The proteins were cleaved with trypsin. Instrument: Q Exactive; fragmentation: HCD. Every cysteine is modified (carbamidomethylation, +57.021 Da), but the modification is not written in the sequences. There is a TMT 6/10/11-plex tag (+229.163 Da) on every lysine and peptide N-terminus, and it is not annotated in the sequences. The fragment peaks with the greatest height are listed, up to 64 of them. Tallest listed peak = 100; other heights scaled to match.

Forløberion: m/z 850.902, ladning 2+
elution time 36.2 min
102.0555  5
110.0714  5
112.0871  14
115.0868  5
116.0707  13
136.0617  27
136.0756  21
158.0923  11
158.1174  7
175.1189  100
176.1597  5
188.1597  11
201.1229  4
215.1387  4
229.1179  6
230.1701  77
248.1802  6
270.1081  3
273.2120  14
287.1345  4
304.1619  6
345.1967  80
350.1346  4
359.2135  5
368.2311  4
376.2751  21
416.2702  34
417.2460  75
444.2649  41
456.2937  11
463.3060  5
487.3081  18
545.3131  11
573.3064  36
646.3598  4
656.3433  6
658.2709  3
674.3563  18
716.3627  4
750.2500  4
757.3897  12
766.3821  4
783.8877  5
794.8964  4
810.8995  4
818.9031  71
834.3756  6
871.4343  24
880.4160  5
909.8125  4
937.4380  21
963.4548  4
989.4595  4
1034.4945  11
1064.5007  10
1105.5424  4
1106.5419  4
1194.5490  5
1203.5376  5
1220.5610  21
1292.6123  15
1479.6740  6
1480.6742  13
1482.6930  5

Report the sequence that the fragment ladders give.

The neutral mass of the precursor (m/z 850.902, 2+) is 1699.789 Da.

Start at 19.018 (water plus a proton) and follow the y series from the C-terminus:
y1 175.1189: +156.1011 = R
y2 304.1619: +129.0430 = E
y3 417.2460: +113.0841 = L/I
y(n) 880.4160: +463.1700 = an unresolved gap
From the end of the y ladder to the whole peptide (MH+): 820.38 = an unresolved gap

b ions, from the N-terminus, starting at a proton (1.007):
b1 345.1967: +344.1894 = perhaps D, after taking off the terminal +229.16
b2 444.2649: +99.0682 = V
b3 573.3064: +129.0415 = E
b4 674.3563: +101.0499 = T

Between the cleavages of b 674.3563 and y 880.4160, by the precursor mass: 147.03 = M(+15.99)

These singly charged ions give only part of the sequence: (344.1894 Da)VETM[+15.9949](463.1700 Da)LER. I and L are not distinguished.

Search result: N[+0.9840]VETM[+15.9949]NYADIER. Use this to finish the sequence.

344.1894 = [+229.1629]-N[+0.9840] (calculated 344.190)
463.1700 = NYAD (calculated 463.170)
Its calculated mass is 1699.793 Da, and the precursor gives 1699.789.

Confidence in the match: 99%
Fragment annotation: {"imm(E)": 102.0555, "imm(R-NH3)": 112.0871, "imm(Y)": 136.0756, "y1-NH3": 158.0923, "y1": 175.1189, "VE-CO internal": 201.1229, "VE internal": 229.1179, "tag ion": 230.1701, "y2-NH3": 287.1345, "y2": 304.1619, "b1": 345.1967, "YAD internal": 350.1346, "a2": 416.2702, "y3": 417.2460, "b2": 444.2649, "a3": 545.3131, "b3": 573.3064, "a4": 646.3598, "b4-H2O": 656.3433, "b4": 674.3563, "b5-CH4SO": 757.3897, "p-CH4SO++": 818.9031, "b6-CH4SO": 871.4343, "y7": 880.4160, "y8-CH4SO": 963.4548, "b7-CH4SO": 1034.4945, "y9-CH4SO": 1064.5007, "b8-CH4SO": 1105.5424, "b8-CH4SO 13C": 1106.5419, "b9-CH4SO": 1220.5610, "y11-CH4SO": 1292.6123}